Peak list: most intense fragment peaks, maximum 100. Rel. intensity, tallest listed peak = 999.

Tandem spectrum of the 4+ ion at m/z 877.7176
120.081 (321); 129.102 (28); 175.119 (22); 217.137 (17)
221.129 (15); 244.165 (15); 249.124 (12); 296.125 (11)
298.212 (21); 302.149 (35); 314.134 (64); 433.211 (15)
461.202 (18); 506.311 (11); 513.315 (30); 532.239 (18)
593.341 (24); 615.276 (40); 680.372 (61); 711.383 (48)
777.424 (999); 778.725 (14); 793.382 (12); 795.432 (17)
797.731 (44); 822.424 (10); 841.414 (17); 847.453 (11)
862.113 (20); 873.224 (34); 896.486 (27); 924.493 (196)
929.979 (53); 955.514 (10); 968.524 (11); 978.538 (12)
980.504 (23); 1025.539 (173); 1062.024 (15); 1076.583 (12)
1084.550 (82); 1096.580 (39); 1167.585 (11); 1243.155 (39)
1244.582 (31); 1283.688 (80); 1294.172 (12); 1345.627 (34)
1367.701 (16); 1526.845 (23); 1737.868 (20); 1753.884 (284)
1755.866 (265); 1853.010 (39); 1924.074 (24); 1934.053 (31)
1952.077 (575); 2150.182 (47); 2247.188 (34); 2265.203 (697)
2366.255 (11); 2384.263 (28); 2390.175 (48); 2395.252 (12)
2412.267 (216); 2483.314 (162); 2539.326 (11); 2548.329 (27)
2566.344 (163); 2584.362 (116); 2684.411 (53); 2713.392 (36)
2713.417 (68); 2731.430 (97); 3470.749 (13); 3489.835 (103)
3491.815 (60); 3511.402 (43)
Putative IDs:
* LKDEVLKETVSQRPGATVPTDFATFPSSAFLR - 0.90
Mods: none | Formula: C158H251N41O49 | Mass error: +0.1 ppm | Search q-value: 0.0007 | From protein: Dynactin subunit 1 (DCTN1, Q14203) | Taxon: Homo sapiens | Measured neutral mass: 3506.841 Da
Fragment annotation: immonium F 120.081 | y1 175.119 | int TF-CO 221.129 | int TF 249.124 | int PTD-H2O 296.125 | int PTD 314.134 | int TFPS 433.211 | int PTDF 461.202 | y4 506.311 | int PTDFA 532.239 | y5 593.341 | y6 680.372 | y7 777.424 | y8 924.493 | y9 1025.539 | y10 1096.580 | b24-H2O^2+ 1283.688 | b13 1526.845 | b17 1853.010 | a18 1924.074 | b18-H2O 1934.053 | b18 1952.077 | b20 2150.182 | b21-H2O 2247.188 | b21 2265.203 | b22-NH3 2395.252 | b22 2412.267 | b23 2483.314 | b24-H2O 2566.344 | b24 2584.362 | b25-H2O 2713.417 | b25 2731.430

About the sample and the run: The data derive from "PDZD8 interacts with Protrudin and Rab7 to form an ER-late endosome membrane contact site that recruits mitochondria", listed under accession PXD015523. Material from Homo sapiens was analysed. The protease here was trypsin. MS used: Q Exactive Plus. Peaks come from MaxQuant's processed lists, in which most multiply charged fragments are given as 1+.